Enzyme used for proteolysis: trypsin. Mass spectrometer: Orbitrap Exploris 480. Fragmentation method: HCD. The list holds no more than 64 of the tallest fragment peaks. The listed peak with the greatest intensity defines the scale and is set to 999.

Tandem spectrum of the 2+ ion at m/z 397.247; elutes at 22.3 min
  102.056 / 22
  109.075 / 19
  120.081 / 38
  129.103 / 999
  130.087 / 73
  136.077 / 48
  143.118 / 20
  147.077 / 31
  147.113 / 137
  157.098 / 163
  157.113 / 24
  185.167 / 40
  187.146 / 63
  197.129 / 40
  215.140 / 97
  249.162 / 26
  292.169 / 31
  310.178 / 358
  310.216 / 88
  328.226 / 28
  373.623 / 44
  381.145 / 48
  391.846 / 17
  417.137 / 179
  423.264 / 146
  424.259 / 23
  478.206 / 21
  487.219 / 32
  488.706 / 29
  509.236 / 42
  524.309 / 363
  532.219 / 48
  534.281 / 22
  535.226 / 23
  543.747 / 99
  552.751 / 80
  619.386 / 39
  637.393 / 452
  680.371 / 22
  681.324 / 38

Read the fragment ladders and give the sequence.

The precursor has m/z 397.247 and charge 2+, which gives a neutral mass of 792.479 Da.

y fragments, read from the C-terminus, starting with one water and one proton (19.018):
y1 147.113: +128.095 = K
y2 310.178: +163.065 = Y
y3 423.264: +113.086 = L/I
y4 524.309: +101.045 = T
y5 637.393: +113.084 = L/I
Going from the last y ion to the whole peptide (MH+): 156.09 = tentatively R, or G + V, order unknown

That gives [156.09 Da]LTLYK; these steps do not settle the rest. L stands for leucine or isoleucine, which have the same mass.

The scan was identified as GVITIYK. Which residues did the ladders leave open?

156.09 Da is GV, whose residues add up to 156.090.
Peptide mass: 792.475 Da (calculated).

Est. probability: 0.99
Fragment ions: 129.103 is a2 | 637.393 is y5 | 524.309 is y4 | 310.178 is y2 | 157.098 is b2 | 423.264 is y3 | 147.113 is y1 | 215.140 is int(IT) | 310.216 is int(ITI-18) | 130.087 is y1-17 | 187.146 is int(IT-28) | 136.077 is Imm-Y | 197.129 is int(IT-18) | 619.386 is y5-18 | 328.226 is int(ITI)